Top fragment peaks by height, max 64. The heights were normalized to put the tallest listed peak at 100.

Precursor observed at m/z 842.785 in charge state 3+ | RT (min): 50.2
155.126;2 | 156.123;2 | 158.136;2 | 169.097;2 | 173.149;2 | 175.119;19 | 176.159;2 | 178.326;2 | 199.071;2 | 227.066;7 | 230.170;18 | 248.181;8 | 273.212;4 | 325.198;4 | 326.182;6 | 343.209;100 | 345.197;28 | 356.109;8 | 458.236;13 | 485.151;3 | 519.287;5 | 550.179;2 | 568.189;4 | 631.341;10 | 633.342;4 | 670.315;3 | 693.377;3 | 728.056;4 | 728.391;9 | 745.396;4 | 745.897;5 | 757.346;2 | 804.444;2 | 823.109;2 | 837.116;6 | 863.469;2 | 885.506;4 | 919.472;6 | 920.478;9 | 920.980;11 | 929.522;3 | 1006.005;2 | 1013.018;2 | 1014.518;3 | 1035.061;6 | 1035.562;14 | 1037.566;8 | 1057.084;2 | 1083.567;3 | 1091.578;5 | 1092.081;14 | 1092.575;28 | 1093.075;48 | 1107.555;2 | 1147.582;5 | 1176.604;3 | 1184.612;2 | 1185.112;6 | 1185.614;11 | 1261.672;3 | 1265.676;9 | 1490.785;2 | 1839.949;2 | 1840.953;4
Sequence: (+229.16)-N(+0.98)GK(+229.16)YDLDFK(+229.16)SPDDPAR, 99%
Calculated mass: 2525.3371 Da; Explained intensity: 72%; Cleavages seen: 8 of 15; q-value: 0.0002; Protein: Beta-enolase (Eno3, P21550); Species: Mus musculus; Measured neutral mass: 2525.333 Da; Residues the ladder does not order: G2-D5, L6-D7, F8-K9, P11-D12, P14-A15
Ions assigned:
175.119  y1 +R
343.209  y3 +PA
458.236  y4 +D
670.315  y6 +PD
757.346  y7 +S
1261.672  y9 +FK(+229.16)
631.341  y9 2+
745.396  y11 2+ +LD
1091.578  y15 2+
728.056  y15 3+
345.197  b1 +(+229.16)-N(+0.98)
1037.566  b5
519.287  b5 2+
1265.676  b7 +LD
633.342  b7 2+
885.506  b9 2+ +FK(+229.16)
1035.061  b12 2+ +SPD
1092.575  b13 2+ +D
325.198  y3-H2O
326.182  y3-NH3
1083.567  b13-H2O 2+
837.116  p-NH3 3+
169.097  int PA
693.377  int GK(+229.16)YD
230.170  intact tag
728.391  y15 3+ iso1
745.897  y11 2+ iso1
1035.562  b12 2+ iso1
1093.075  b13 2+ iso1

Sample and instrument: The origin of the sample is Mus musculus. Sample details: strain: C57BL/6J; material: quadriceps muscle; extract: TiO2 phosphopeptide enrichment (acetyl-lysine flow-through); sex: female; mixed groups: young, aged, aged + Corylin, pooled reference. The peptides result from digestion with trypsin. Spectra from Orbitrap Fusion Lumos.